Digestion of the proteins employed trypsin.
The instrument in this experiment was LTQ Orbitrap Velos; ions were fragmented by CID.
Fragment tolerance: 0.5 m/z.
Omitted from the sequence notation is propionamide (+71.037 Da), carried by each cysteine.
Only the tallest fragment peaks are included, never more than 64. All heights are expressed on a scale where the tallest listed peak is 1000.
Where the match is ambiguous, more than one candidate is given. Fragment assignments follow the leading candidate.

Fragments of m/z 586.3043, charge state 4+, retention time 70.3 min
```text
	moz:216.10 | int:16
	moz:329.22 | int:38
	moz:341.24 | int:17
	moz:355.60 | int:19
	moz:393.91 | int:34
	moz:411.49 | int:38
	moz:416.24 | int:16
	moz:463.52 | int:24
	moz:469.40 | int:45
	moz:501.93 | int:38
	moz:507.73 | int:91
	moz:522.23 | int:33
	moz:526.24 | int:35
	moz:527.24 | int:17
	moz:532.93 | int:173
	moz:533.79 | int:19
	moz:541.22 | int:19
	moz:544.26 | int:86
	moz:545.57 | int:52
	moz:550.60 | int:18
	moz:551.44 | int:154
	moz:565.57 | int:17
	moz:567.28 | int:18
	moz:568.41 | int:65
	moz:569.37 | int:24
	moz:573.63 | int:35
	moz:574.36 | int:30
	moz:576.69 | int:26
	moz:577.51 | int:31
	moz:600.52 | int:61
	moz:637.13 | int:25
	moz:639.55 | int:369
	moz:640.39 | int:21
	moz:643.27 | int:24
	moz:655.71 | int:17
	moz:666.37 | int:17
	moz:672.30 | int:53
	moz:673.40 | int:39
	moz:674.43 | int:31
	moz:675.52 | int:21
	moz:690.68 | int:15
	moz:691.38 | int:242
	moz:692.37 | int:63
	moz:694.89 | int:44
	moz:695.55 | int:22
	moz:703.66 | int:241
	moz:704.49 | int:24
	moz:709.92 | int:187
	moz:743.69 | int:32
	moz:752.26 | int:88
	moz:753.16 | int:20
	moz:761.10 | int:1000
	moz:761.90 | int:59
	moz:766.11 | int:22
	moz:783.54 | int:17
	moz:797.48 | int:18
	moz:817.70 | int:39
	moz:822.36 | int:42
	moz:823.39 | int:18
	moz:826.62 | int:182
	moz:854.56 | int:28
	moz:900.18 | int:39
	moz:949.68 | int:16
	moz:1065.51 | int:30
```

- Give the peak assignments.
  854.56 [y7]; 532.93 [y9^2]; 639.55 [y11^2]; 703.66 [y12^2]; 761.10 [y13^2]; 507.73 [y13^3]; 826.62 [y14^2]; 551.44 [y14^3]; 900.18 [y15^2]; 709.92 [y18^3]; 329.22 [b3]; 544.26 [b5]; 691.38 [b6]; 822.36 [b7]; 1065.51 [b9]; 526.24 [b5-H2O]; 527.24 [b5-H2O+i]; 692.37 [b6+i]; 823.39 [b7+i]

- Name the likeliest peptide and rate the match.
  SQLSQFMDQVNPLAELTHKR
Confidence: secure, 99%

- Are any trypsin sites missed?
  Yes: after K19 (1 in all).